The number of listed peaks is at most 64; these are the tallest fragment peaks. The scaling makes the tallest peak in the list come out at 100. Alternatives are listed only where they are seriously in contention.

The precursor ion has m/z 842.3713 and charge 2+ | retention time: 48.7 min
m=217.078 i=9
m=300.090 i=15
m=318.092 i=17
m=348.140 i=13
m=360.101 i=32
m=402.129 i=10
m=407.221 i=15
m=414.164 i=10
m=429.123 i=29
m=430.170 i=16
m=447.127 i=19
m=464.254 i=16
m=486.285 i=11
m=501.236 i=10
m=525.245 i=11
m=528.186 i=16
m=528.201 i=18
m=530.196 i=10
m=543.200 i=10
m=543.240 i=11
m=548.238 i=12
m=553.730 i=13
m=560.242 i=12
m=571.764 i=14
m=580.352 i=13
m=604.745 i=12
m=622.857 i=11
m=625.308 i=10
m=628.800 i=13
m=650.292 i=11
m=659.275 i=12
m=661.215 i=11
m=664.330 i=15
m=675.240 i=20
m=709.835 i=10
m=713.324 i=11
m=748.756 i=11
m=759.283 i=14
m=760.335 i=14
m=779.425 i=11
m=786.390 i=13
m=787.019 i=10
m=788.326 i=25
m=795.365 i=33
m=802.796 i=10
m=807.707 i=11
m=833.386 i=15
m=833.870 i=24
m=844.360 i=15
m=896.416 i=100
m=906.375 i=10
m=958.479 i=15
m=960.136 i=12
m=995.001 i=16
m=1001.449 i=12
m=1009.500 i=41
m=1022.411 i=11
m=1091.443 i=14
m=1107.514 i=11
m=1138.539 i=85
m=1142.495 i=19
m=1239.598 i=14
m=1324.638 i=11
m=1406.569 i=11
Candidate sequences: {"DEN(deam)SVELTMAEGPYK": 0.95}
Formula: C71H110N16O29S
Theoretical neutral mass: 1682.7345 Da
Explained intensity: 48%
Cleavages seen: 10 of 14
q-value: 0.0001
Organism: Homo sapiens
Residues the ladder does not order: D1-N3, P13-K15
Fragment matches:
m=217.078 i=9 <a(2)>
m=300.090 i=15 <?>
m=318.092 i=17 <?>
m=348.140 i=13 <?>
m=360.101 i=32 <b(3)>
m=402.129 i=10 <?>
m=407.221 i=15 <y(3)>
m=414.164 i=10 <?>
m=429.123 i=29 <b(4)-H2O>
m=430.170 i=16 <?>
m=447.127 i=19 <b(4)>
m=464.254 i=16 <y(4)>
m=486.285 i=11 <?>
m=501.236 i=10 <?>
m=525.245 i=11 <?>
m=528.186 i=16 <?>
m=528.201 i=18 <b(5)-H2O>
m=530.196 i=10 <?>
m=543.200 i=10 <?>
m=543.240 i=11 <?>
m=548.238 i=12 <?>
m=553.730 i=13 <?>
m=560.242 i=12 <?>
m=571.764 i=14 <?>
m=580.352 i=13 <?>
m=604.745 i=12 <?>
m=622.857 i=11 <?>
m=625.308 i=10 <?>
m=628.800 i=13 <?>
m=650.292 i=11 <?>
m=659.275 i=12 <?>
m=661.215 i=11 <?>
m=664.330 i=15 <y(6)>
m=675.240 i=20 <b(6)>
m=709.835 i=10 <?>
m=713.324 i=11 <?>
m=748.756 i=11 <?>
m=759.283 i=14 <?>
m=760.335 i=14 <a(7)>
m=779.425 i=11 <?>
m=786.390 i=13 <?>
m=787.019 i=10 <?>
m=788.326 i=25 <b(7)>
m=795.365 i=33 <y(7)>
m=802.796 i=10 <?>
m=807.707 i=11 <?>
m=833.386 i=15 <?>
m=833.870 i=24 <prec-NH3 2+>
m=844.360 i=15 <?>
m=896.416 i=100 <y(8)>
m=906.375 i=10 <?>
m=958.479 i=15 <?>
m=960.136 i=12 <?>
m=995.001 i=16 <?>
m=1001.449 i=12 <?>
m=1009.500 i=41 <y(9)>
m=1022.411 i=11 <?>
m=1091.443 i=14 <b(10)>
m=1107.514 i=11 <?>
m=1138.539 i=85 <y(10)>
m=1142.495 i=19 <?>
m=1239.598 i=14 <?>
m=1324.638 i=11 <y(12)>
m=1406.569 i=11 <?>

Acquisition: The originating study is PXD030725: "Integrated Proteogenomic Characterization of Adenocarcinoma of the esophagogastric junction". Sample species: Homo sapiens. Recorded for this sample: material: esophagogastric junction tissue. The proteins underwent trypsin digestion. Measured on autoflex.